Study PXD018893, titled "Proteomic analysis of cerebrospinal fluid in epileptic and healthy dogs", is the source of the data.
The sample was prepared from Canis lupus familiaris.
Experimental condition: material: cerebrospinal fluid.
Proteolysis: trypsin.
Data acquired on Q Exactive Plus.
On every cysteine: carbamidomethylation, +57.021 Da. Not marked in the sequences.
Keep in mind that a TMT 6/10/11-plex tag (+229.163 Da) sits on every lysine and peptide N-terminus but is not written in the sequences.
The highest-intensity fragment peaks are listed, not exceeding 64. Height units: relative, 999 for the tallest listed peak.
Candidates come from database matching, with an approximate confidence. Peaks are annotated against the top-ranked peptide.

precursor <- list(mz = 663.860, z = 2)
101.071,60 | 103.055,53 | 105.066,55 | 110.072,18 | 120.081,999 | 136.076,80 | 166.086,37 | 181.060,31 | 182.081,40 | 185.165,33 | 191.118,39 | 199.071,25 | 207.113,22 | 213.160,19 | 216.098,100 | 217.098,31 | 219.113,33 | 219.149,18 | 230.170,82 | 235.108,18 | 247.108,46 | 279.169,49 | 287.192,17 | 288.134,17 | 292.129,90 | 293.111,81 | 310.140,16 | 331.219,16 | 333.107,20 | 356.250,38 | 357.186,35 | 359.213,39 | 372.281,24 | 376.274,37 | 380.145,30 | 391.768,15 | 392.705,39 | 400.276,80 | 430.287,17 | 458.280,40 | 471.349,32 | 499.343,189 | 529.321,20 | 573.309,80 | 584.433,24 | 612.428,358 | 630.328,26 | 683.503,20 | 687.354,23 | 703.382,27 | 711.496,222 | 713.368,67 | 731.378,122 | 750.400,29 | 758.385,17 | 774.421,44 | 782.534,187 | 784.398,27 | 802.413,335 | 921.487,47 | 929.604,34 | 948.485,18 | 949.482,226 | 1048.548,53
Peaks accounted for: 166.086 -> y1 +F | 279.169 -> y2 +I | 359.213 -> b1 +E | 458.280 -> b2 +V | 573.309 -> b3 +D | 630.328 -> b4 +G | 731.378 -> b5 +T | 802.413 -> b6 +A | 949.482 -> b7 +F | 1048.548 -> b8 +V | 713.368 -> b5-H2O | 784.398 -> b6-H2O | 331.219 -> a1 | 430.287 -> a2 | 703.382 -> a5 | 774.421 -> a6 | 921.487 -> a7 | 185.165 -> internal VI-CO | 191.118 -> internal AF-CO | 213.160 -> internal VI | 219.113 -> internal AF | 120.081 -> imm. F | 230.170 -> intact tag
Candidate sequences:
* EVDGTAFVIF (99%)
Theoretical neutral mass: 1325.7070 Da; Bond coverage: 9 of 9; Organism: Canis lupus; Precursor neutral mass: 1325.705 Da